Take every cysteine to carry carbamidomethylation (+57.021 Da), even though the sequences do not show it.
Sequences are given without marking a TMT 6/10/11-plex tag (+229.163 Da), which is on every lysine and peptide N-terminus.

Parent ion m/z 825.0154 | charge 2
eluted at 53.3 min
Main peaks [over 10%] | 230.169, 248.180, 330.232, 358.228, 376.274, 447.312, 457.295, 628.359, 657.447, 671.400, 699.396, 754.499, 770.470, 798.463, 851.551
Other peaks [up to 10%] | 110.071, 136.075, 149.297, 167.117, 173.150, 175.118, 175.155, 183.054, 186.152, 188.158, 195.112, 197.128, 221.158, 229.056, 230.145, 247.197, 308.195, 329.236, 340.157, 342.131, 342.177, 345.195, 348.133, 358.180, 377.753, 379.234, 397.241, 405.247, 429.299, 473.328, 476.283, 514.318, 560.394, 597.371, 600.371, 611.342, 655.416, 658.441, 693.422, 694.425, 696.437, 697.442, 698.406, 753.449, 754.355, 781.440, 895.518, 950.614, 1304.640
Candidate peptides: {"QVGNAVPPPLAK": "near certain"}
Modified residues: only the fixed ones; Calculated monoisotopic mass: 1648.0078 Da; Error: +5.1 ppm; Share of listed intensity explained: 83%; Precursor neutral mass: 1648.016 Da; Order not shown by the fragments: none
Annotated peaks: 167.117 (PP-CO internal); 195.112 (PP internal); 197.128 (VP internal); 230.169 (cleaved tag); 308.195 (PPL internal); 330.232 (a1); 342.177 (VGNA internal); 358.228 (b1); 376.274 (y1); 379.234 (PPLA internal); 405.247 (PPPL internal); 429.299 (a2); 447.312 (y2); 457.295 (b2); 476.283 (PPPLA internal); 514.318 (b3); 560.394 (y3); 628.359 (b4); 657.447 (y4); 671.400 (a5); 699.396 (b5); 754.499 (y5); 770.470 (a6); 781.440 (b6-NH3); 798.463 (b6); 851.551 (y6); 895.518 (b7); 950.614 (y7)

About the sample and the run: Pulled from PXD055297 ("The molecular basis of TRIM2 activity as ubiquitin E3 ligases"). Species in the dataset: Homo sapiens and Mus musculus. Recorded for this sample: method: TMT isobaric labelling, high pH reversed-phase fractionation, nanoLC-MS/MS DDA; fraction: fraction 3. Digest: trypsin. Which fragmentation method? HCD.